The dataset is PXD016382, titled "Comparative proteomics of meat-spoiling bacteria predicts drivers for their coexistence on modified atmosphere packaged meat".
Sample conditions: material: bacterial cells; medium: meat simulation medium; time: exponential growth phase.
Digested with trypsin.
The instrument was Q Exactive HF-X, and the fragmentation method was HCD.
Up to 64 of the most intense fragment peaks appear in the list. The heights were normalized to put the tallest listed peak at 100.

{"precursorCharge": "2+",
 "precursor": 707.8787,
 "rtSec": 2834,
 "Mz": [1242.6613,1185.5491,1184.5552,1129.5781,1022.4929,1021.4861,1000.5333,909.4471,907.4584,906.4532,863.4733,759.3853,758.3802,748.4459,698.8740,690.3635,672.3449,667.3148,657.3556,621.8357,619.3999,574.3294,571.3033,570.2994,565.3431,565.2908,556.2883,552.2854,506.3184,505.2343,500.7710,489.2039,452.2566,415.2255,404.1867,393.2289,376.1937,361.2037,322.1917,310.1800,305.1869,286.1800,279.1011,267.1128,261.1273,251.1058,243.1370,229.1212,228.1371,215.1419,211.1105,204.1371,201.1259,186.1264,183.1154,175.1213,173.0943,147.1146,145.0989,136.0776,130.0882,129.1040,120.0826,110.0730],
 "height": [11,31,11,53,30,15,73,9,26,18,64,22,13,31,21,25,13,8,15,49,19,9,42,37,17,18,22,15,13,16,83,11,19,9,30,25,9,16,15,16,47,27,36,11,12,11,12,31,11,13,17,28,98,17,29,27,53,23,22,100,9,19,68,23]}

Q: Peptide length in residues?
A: 12 amino acid residues.

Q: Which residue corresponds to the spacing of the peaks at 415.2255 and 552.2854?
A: Taking the difference yields 137.0599, in agreement with histidine (H), residue mass 137.0589.

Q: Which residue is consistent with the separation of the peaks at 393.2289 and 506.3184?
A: The spacing comes out at 113.0895. That corresponds to leucine or isoleucine (L/I), residue mass 113.0841.

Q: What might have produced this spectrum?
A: TAIEHDELLAFR
Confidence: secure

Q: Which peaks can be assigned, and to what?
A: {"y8++": 500.77, "y8": 1000.53, "F immonium": 120.08, "y7": 863.47, "y9": 1129.58, "b2": 173.09, "y10++": 621.84, "y6": 748.45, "b3": 286.18, "y1": 175.12, "y3": 393.23, "H immonium": 110.07, "y9-H2O++": 556.29, "a2": 145.10, "p-H2O++": 698.87, "y5": 619.40, "y9++": 565.29, "y11++": 657.36, "b5": 552.29, "y2": 322.19, "y4": 506.32, "IE-CO internal": 215.14, "IE internal": 243.14, "EH internal": 267.11, "y10": 1242.66, "b4": 415.23, "b8": 909.45, "b6": 667.31}

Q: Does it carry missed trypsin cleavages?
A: No missed sites.

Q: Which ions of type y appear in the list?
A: y1, y2, y3, y4, y5, y6, y7, y8, y9, y10 and y11.